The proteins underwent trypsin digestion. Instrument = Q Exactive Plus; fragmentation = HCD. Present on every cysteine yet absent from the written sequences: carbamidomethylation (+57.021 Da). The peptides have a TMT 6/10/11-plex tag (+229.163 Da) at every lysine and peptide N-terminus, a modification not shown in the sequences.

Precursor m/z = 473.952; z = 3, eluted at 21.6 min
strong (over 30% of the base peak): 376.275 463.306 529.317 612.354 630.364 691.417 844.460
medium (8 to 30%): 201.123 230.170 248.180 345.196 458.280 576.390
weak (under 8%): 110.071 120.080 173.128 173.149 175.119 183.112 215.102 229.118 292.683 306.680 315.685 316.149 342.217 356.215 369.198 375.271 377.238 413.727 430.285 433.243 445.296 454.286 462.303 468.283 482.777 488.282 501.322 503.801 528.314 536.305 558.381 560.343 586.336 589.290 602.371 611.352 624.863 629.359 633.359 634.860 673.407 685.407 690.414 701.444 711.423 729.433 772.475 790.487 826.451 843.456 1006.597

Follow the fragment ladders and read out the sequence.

The precursor ion (m/z 473.952, charge 3+) has a neutral mass of 1418.834 Da.

y ions read from the C-terminal end; the starting point is water plus a proton (19.018):
y1 376.275: +357.257 = K(+229.16)
y2 463.306: +87.031 = S
y3 576.390: +113.084 = L/I
y4 691.417: +115.027 = D
y5 790.487: +99.070 = V
Intact peptide (MH+) less the final y ion: 629.35 = unidentified residues

The b ions, taken from the N-terminus, build up from a proton (1.007):
b1 345.196: +344.189 = D with the terminal +229.16
b2 458.280: +113.084 = L/I
b3 529.317: +71.037 = A
b4 630.364: +101.047 = T
b5 729.433: +99.069 = V
b6 844.460: +115.027 = D
Delta (MH+ - H2O - last b): 557.37 = unidentified residues

The match is the peptide DIATVDLSK. Its calculated mass is 1418.839 Da. The steps do not tell L from I, so the letters chosen there are not shown by the ladders.

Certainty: 0.99
Marked peaks: 376.275 = y1, 463.306 = y2, 576.390 = y3, 691.417 = y4, 790.487 = y5, 345.196 = b1, 458.280 = b2, 529.317 = b3, 630.364 = b4, 729.433 = b5, 844.460 = b6, 445.296 = y2-H2O, 558.381 = y3-H2O, 673.407 = y4-H2O, 772.475 = y5-H2O, 612.354 = b4-H2O, 711.423 = b5-H2O, 826.451 = b6-H2O, 430.285 = a2, 501.322 = a3, 602.371 = a4, 173.128 = int TV-CO, 183.112 = int TV-H2O, 201.123 = int TV, 215.102 = int VD, 229.118 = int DL, 316.149 = int TVD, 230.170 = intact tag